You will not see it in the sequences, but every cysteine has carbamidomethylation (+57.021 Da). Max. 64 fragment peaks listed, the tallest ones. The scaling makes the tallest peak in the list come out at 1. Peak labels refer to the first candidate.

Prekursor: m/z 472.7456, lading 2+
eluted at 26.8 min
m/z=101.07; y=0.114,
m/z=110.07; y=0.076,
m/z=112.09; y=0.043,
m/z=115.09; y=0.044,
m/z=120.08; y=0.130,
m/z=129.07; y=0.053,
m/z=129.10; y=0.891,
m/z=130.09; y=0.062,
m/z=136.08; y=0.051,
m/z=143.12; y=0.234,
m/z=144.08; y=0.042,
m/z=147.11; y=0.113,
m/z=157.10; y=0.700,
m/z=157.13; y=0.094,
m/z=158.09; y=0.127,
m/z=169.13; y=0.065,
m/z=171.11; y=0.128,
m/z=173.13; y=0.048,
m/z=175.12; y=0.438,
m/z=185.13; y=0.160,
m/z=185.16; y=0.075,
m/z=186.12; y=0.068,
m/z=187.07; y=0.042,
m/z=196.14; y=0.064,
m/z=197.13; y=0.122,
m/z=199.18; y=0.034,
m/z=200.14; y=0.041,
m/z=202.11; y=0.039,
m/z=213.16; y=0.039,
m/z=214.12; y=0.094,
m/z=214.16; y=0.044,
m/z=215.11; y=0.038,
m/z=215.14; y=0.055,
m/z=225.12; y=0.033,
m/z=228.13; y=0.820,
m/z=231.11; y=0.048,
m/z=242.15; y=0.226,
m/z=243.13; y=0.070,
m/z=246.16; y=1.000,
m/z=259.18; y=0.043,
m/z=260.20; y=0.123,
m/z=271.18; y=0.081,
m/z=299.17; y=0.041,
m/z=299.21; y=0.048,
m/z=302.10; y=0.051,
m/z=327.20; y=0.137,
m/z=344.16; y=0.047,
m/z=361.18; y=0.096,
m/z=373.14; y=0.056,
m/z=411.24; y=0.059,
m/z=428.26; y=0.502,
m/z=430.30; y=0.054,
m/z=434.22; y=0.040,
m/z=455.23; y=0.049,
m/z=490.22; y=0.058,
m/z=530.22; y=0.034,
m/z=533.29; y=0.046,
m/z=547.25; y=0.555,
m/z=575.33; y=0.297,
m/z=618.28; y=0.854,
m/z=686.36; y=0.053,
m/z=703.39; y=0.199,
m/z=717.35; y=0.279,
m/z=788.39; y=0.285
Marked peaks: y1 (175.12), y2 (246.16), y3 (361.18), y4 (490.22), y5 (547.25), y6 (618.28), y7 (717.35), y8 (788.39), b1 (157.10), b2 (228.13), b3 (327.20), y1-NH3 (158.09), y3-NH3 (344.16), y5-NH3 (530.22), a1 (129.10), a2 (200.14), a3 (299.21), int AG-CO (101.07), int AG (129.07), int AV-CO (143.12), int AV (171.11), int GE (187.07), int AVA (242.15), int AVAG (299.17), int GED (302.10), int AGED (373.14), imm R-NH3 (112.09)
Candidate peptides:
  [+43.0058]-LAVAGEDAR (0.99)
Chemical formula: C38H65N13O15
Calculated mass: 943.4723 Da
Cleavages seen: 8 of 8
From protein: Coronin-7 (CORO7, P57737)
Residues: 560-568
Species: Homo sapiens
Residues the ladder does not order: none

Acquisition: The sample originates from Homo sapiens. Sample details: clinical group: histologically normal; time: adult; material: CD4+ T cells; extract: basic reversed-phase peptide fractionation; method: basic reversed-phase fractionation, LTQ Orbitrap Velos; fraction: 12. Digestion was done with trypsin. The experiment used HCD for fragmentation.